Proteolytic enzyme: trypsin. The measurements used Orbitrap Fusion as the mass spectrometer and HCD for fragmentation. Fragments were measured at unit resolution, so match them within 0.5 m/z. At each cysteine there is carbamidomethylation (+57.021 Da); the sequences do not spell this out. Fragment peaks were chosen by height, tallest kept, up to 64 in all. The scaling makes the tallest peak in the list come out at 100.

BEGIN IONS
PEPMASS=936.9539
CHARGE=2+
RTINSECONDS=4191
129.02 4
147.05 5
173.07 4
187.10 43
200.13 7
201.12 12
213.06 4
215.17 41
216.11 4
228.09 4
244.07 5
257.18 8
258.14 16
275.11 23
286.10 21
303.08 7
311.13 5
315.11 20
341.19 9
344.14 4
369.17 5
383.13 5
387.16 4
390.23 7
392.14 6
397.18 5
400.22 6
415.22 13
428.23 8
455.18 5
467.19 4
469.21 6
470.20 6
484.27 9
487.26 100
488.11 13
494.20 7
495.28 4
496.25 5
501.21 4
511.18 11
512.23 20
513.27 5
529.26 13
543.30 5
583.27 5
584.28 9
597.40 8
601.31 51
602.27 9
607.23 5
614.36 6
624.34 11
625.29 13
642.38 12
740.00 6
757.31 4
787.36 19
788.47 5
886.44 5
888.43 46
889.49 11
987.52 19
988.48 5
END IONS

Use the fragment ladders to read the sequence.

Since the precursor at m/z 936.9539 has charge 2+, its neutral mass is 1871.893 Da.

Take water plus a proton (19.018) as the start and read the y series from the C-terminus:
y1 147.05: +128.03 = K/Q
y2 275.11: +128.06 = K/Q
y3 390.23: +115.12 = D
y4 487.26: +97.03 = P
y5 601.31: +114.05 = N
y6 787.36: +186.05 = W
y7 888.43: +101.07 = T
y8 987.52: +99.09 = V
Between the last y ion and the whole peptide (MH+): 885.38 = residues not identified by this step

b series, N-terminal residue first, counted from a proton (1.007):
b2 215.17: +214.16 = a gap that fits D + V, or L/I + T (order open)
b3 286.10: +70.93 = A
b4 415.22: +129.12 = E
b5 529.26: +114.04 = N
b6 642.38: +113.12 = L/I
b7 757.31: +114.93 = D
b8 886.44: +129.13 = E

Together the steps give (214.16 Da)AENLDEVTWNPD(K/Q)(K/Q), with each open stretch written as its mass. I and L are not distinguished.

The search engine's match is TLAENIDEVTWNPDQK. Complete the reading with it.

214.16 Da is TL, whose residues add up to 214.132.
Its calculated mass is 1871.890 Da, and the precursor gives 1871.893.

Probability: 99%
Peak identities: {"147.05": "y1", "275.11": "y2", "390.23": "y3", "487.26": "y4", "601.31": "y5", "787.36": "y6", "888.43": "y7", "987.52": "y8", "215.17": "b2", "286.10": "b3", "415.22": "b4", "529.26": "b5", "642.38": "b6", "757.31": "b7", "886.44": "b8", "129.02": "y1-H2O", "257.18": "y2-H2O", "469.21": "y4-H2O", "583.27": "y5-H2O", "584.28": "y5-NH3", "397.18": "b4-H2O", "511.18": "b5-H2O", "512.23": "b5-NH3", "624.34": "b6-H2O", "625.29": "b6-NH3", "187.10": "a2", "387.16": "a4", "501.21": "a5", "614.36": "a6", "258.14": "a3 or y2-NH3", "488.11": "y4 iso1", "513.27": "b5-NH3 iso1", "602.27": "y5 iso1", "788.47": "y6 iso1", "889.49": "y7 iso1", "988.48": "y8 iso1"}